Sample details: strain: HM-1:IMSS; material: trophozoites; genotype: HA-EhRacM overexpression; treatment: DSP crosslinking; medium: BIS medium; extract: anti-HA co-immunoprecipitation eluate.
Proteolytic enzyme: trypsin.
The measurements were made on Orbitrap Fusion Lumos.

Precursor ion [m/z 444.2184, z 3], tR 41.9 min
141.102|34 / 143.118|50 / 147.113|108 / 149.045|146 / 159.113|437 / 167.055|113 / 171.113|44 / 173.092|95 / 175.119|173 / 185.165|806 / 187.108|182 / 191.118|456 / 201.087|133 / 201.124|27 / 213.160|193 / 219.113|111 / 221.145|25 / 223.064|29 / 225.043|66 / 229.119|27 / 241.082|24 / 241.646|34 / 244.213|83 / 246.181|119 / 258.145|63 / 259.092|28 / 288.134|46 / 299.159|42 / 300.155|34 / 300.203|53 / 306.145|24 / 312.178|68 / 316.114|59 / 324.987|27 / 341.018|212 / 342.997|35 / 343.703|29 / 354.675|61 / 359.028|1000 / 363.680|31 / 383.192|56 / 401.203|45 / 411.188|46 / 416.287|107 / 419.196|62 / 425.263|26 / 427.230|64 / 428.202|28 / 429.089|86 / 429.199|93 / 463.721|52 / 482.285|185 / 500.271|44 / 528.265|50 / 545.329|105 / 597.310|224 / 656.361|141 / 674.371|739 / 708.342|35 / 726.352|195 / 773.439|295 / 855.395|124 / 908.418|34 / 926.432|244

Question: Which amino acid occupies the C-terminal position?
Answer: Arginine, i.e. R.

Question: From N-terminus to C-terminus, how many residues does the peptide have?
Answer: Number of residues: 12.

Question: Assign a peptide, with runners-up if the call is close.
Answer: AFSVAEEN[Deamidated]GIHR
Confidence: 99%

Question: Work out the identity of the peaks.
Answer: y1 = 175.119, a2 = 191.118, b2 = 219.113, y4++ = 241.646, internal-SVA = 258.145, b3-H2O = 288.134, y5++ = 299.159, internal-VAE = 300.155, b3 = 306.145, y2 = 312.178, y6-H2O++ = 354.675, y6++ = 363.680, y7-H2O++ = 419.196, y3 = 425.263, y7++ = 428.202, internal-VAEE = 429.199, y8++ = 463.721, y4 = 482.285, y5 = 597.310, y6-H2O = 708.342, y6 = 726.352, y7 = 855.395, y8-H2O = 908.418, y8 = 926.432

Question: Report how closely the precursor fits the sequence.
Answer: The calculated m/z comes out at 444.2177, for an error of +1.5 ppm.

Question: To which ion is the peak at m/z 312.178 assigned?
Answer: The m/z 312.178 peak is y2, meaning the last 2 residues (HR), charge 1+.

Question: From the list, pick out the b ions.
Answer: b2 and b3.